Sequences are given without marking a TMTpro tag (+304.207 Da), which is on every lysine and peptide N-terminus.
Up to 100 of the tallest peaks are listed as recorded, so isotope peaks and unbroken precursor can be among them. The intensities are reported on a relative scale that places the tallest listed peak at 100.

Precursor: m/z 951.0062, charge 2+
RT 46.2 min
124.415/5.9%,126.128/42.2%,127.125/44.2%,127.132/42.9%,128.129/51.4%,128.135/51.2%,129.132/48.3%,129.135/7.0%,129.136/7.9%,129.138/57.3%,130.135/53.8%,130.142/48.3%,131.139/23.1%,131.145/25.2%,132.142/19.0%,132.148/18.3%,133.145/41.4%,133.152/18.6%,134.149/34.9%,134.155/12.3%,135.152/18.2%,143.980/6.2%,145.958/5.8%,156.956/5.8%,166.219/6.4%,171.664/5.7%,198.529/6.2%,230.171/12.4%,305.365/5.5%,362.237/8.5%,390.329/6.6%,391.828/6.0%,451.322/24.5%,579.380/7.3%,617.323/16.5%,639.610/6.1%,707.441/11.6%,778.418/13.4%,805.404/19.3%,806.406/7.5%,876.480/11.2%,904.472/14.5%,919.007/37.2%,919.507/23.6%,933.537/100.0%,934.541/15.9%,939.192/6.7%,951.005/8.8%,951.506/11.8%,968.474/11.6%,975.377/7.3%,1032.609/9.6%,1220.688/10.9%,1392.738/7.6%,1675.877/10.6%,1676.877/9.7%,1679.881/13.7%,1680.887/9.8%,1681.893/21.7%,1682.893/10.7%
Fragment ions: 451.322 = y1 +K, 579.380 = y2 +Q, 707.441 = y3 +Q, 933.537 = y5 +PE, 1032.609 = y6 +V, 1220.688 = y8 +ST, 1392.738 = y10 +GD, 362.237 = b1 +G, 968.474 = b7, 617.323 = b4-CH4SO, 805.404 = b6-CH4SO, 904.472 = b7-CH4SO, 919.007 = prec-CH4SO²⁺, 951.005 = prec²⁺, 126.128 = tag reporter, 127.125 = tag reporter, 127.132 = tag reporter, 128.129 = tag reporter, 128.135 = tag reporter, 129.132 = tag reporter, 129.135 = tag reporter, 129.136 = tag reporter, 129.138 = tag reporter, 130.135 = tag reporter, 130.142 = tag reporter, 131.139 = tag reporter, 131.145 = tag reporter, 132.142 = tag reporter, 132.148 = tag reporter, 133.145 = tag reporter, 133.152 = tag reporter, 134.149 = tag reporter, 134.155 = tag reporter, 135.152 = tag reporter, 806.406 = b6-CH4SO 13C, 919.507 = prec-CH4SO²⁺ 13C, 934.541 = y5 13C, 951.506 = prec²⁺ 13C
Potential peptides:
#1 GM[Oxidation]GDSTVPEQQK - 0.99
Modified residues: oxidation on M2; Elemental formula: C67[13C]14H135N17[15N]4O28S; Theoretical neutral mass: 1899.9857 Da; Error: +6.4 ppm; Share of listed intensity explained: 84%; Cleavages seen: 8 of 11; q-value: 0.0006; Organism: Mus musculus; Neutral mass: 1899.998 Da; Stretches of unproven order: G3-D4, S5-T6, P8-E9

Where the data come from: Source species: Mus musculus. Hippocampal tissue fractions run on short gels, in-gel trypsin digestion, TMT18-plex labelling, pooled, basic pH RP fractionation, nano C18 90 min gradient LC-MS/MS on Orbitrap Exploris 480, data-dependent HCD. Recorded for this sample: run type: fraction series; material: hippocampus; fraction: 34. Enzyme used for proteolysis: trypsin. Precursors were fragmented using HCD; instrument: Orbitrap Exploris 480.